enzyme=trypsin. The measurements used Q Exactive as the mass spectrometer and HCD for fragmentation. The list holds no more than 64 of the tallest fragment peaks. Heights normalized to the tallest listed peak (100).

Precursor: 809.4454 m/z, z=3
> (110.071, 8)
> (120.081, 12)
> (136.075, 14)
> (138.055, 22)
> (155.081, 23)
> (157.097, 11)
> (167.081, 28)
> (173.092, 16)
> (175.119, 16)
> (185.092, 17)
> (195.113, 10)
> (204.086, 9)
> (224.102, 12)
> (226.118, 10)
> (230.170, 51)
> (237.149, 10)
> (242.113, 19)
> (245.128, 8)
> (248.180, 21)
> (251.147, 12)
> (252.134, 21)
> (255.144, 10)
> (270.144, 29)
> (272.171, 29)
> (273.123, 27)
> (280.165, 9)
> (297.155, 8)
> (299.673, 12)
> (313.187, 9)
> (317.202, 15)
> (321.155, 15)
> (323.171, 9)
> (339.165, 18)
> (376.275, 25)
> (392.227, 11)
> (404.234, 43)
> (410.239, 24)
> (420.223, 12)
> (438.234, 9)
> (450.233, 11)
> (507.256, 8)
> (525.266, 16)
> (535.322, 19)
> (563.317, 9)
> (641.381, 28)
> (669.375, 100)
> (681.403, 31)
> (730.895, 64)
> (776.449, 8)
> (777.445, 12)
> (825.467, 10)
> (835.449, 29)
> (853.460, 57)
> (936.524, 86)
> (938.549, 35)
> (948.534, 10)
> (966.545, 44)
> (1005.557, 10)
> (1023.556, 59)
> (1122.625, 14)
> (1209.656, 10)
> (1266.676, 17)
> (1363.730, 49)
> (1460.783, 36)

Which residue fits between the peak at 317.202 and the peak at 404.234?
It works out to 87.032, which fits serine (S) (residue mass 87.032).

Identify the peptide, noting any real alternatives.
(+229.16)-SSPPAPSLPPGSVSPGTPQALPR
Estimated confidence: 99%

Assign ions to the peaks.
y_1 175.12, y_2 272.17, y_6 681.40, y_9 936.52, y_10 1023.56, y_11 1122.63, y_12 1209.66, y_13 1266.68, y_14 1363.73, y_15 1460.78, y_15++ 730.90, b_1 317.20, b_2 404.23, b_5 669.38, b_7 853.46, b_8 966.55, y_2-NH3 255.14, b_7-H2O 835.45, b_8-H2O 948.53, a_5 641.38, a_7 825.47, a_8 938.55, PG internal 155.08, SP-CO internal 157.10, SP-H2O internal 167.08, SP internal 185.09, PP internal 195.11, PGS-H2O internal 224.10, PQ internal 226.12, PGS internal 242.11, PPG internal 252.13, PQA internal 297.16, QAL internal 313.19, PPGS internal 339.17, PQAL internal 410.24, PPGSV internal 438.23, PPAPS internal 450.23, PPGSVS internal 525.27, PPAPSL internal 563.32, whole tag 230.17

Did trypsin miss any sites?
No missed sites.

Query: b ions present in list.
b1, b2, b5, b7 and b8.

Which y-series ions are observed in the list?
y1, y2, y6, y9, y10, y11, y12, y13, y14 and y15.